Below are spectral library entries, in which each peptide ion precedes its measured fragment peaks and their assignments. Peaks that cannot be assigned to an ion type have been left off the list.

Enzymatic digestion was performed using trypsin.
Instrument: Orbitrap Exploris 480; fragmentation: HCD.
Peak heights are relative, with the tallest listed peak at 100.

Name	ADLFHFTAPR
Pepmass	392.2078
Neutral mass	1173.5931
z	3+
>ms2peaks
110.072 50 immonium H
120.081 34 immonium F
159.077 24 a2
175.120 4 y1
187.072 16 b2
201.125 17 int(DL-CO)
229.119 7 int(DL)
233.167 7 int(LF-CO)
255.147 12 y2-NH3
257.141 15 int(FH-CO)
261.162 2 int(LF)
272.173 8 y2
285.136 31 int(FH)
326.186 2 y3-NH3
343.212 9 y3
355.692 7 y6-H2O^2
364.698 73 y6^2
398.221 10 int(LFH)
429.227 2 y7-H2O^2
432.206 4 int(FHF)
438.232 26 y7^2
444.259 48 y4
494.772 12 y8^2
513.251 5 int(DLFH)
543.284 5 y9-H2O^2
543.784 6 y9-H2O^2+i
545.286 2 int(LFHF)
552.288 20 y9^2
573.319 3 y5-H2O
591.328 100 y5
728.389 43 y6
875.455 11 y7
Match confidence: 0.99

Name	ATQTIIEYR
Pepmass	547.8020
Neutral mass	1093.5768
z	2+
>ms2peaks
101.071 31 immonium Q
145.098 20 a2
155.082 19 b2-H2O
158.093 3 y1-NH3
173.093 17 b2
175.120 10 y1
202.120 3 int(TQ-CO)
212.104 17 int(TQ-H2O)
230.114 14 int(TQ)
283.142 13 b3-H2O
313.152 5 int(TQT-H2O)
321.157 4 y2-NH3
331.162 3 int(TQT)
338.184 38 y2
384.189 16 b4-H2O
402.200 10 b4
452.750 36 y7-H2O^2
467.227 34 y3
497.274 6 b5-H2O
503.272 3 y8-H2O^2
503.775 3 y8-H2O^2+i
538.794 5 parent-H2O^2
580.312 95 y4
693.396 51 y5
776.436 4 y6-H2O
794.445 100 y6
904.495 10 y7-H2O
905.483 20 y7-NH3
922.503 39 y7
Match confidence: 0.99

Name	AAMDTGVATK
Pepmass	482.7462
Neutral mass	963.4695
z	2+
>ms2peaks
104.054 42 immonium M
115.087 38 a2
129.103 100 y1-H2O
143.083 24 b2
147.114 18 y1
319.201 23 y3
475.292 17 y5
576.336 32 y6
691.365 26 y7
822.405 40 y8
Match confidence: 0.99